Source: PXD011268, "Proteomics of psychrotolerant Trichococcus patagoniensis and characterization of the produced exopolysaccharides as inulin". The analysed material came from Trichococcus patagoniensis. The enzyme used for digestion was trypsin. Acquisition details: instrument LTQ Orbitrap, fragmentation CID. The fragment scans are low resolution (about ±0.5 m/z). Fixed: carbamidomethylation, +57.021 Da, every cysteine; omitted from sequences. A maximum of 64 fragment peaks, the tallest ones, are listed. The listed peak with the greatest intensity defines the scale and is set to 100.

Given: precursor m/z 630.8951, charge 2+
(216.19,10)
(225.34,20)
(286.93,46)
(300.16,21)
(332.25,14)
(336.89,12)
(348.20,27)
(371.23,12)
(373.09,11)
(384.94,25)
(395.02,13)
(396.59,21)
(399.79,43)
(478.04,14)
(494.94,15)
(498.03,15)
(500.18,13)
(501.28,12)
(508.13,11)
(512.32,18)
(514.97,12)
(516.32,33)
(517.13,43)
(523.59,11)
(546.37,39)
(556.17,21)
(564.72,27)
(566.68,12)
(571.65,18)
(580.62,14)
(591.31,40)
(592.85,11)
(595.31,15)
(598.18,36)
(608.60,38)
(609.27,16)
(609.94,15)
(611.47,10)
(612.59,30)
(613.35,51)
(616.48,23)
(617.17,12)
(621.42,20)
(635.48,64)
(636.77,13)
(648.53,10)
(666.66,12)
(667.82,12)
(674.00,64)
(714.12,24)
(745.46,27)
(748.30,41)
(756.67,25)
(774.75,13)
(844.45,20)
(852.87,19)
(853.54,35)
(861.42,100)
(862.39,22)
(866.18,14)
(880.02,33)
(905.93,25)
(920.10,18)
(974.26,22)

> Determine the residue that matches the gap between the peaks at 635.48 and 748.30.
The interval measures 112.82 and matches leucine or isoleucine (L/I), residue mass 113.08.

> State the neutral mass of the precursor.
The calculation (m/z − 1.00728) × 2 returns 1259.776 Da.

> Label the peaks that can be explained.
635.48 -> y5; 748.30 -> y6; 861.42 -> y7; 286.93 -> b3; 609.27 -> b6-17; 862.39 -> y7 iso1

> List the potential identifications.
TNAILLPHIIR - very strong

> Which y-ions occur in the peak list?
y5, y6 and y7.

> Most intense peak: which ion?
The peak at m/z 861.42 is the ion y7, which here means the last 7 residues (LLPHIIR), charge 1+.

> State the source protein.
Aldehyde-alcohol dehydrogenase (C8U37_1337, A0A2T5I843), residues 746 to 756.